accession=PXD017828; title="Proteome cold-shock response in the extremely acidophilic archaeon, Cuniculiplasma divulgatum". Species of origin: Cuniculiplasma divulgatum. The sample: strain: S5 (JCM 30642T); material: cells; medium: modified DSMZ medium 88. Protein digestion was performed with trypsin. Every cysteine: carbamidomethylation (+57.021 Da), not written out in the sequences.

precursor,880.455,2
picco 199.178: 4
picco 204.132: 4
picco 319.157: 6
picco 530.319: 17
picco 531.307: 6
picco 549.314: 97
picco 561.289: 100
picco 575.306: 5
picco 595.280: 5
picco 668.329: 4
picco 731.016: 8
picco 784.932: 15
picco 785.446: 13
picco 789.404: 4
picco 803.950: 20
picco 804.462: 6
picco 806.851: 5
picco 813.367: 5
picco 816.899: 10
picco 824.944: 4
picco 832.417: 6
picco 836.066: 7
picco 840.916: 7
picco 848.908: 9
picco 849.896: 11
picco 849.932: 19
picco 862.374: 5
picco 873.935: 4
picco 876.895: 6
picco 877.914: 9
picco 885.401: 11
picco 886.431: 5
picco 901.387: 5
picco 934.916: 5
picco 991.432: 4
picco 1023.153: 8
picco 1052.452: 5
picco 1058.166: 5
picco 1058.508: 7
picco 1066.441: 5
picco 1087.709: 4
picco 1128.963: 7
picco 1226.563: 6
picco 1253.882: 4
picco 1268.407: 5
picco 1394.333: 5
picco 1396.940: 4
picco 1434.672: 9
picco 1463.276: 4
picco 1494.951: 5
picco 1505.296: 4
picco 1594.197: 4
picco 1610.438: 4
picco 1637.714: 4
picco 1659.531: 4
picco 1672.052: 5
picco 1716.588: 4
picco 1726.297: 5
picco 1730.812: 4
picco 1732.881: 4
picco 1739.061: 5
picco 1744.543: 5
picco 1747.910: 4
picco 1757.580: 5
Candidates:
1. LIVTGVSVEVDEQTDR (prob. 0.60)
Assignments: 862.374 = y7, 991.432 = y8, 1434.672 = y13, 199.178 = a2